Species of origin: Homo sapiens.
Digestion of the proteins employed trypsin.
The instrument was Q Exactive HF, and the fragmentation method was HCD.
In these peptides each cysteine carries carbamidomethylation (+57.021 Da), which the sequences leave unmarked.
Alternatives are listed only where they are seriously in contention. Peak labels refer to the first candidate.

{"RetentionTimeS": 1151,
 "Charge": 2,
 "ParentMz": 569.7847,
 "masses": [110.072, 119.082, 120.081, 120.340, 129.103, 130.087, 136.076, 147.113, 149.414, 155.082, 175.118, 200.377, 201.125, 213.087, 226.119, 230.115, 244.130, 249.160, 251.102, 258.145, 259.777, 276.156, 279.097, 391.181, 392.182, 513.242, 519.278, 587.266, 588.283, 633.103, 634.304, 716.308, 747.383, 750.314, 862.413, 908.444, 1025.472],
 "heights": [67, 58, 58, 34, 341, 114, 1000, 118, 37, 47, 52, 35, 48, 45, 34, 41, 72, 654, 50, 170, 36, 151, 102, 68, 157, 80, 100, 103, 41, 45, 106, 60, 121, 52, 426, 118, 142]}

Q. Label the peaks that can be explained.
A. y1-H2O = 129.10; y1-NH3 = 130.09; imm(Y) = 136.08; y1 = 147.11; int. DK = 244.13; a2 = 249.16; int. YD-CO = 251.10; y2-H2O = 258.15; y2 = 276.16; int. YD = 279.10; y3 = 391.18; b3 = 392.18; y8++ = 513.24; y4 = 519.28; y5 = 634.30; y6 = 747.38; y7 = 862.41; y8 = 1025.47

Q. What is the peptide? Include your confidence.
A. LYDLDKDEK, probability 99%

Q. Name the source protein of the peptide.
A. Calcineurin B homologous protein 1 (CHP1, Q99653), residues 121 to 129.

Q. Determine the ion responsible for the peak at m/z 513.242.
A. m/z 513.242 = y8++; the last 8 residues (YDLDKDEK), charge 2+.

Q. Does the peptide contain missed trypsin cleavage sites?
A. Number missed: 1, directly after K6.

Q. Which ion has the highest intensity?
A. The signal at m/z 136.076 corresponds to imm(Y), namely the immonium ion of tyrosine.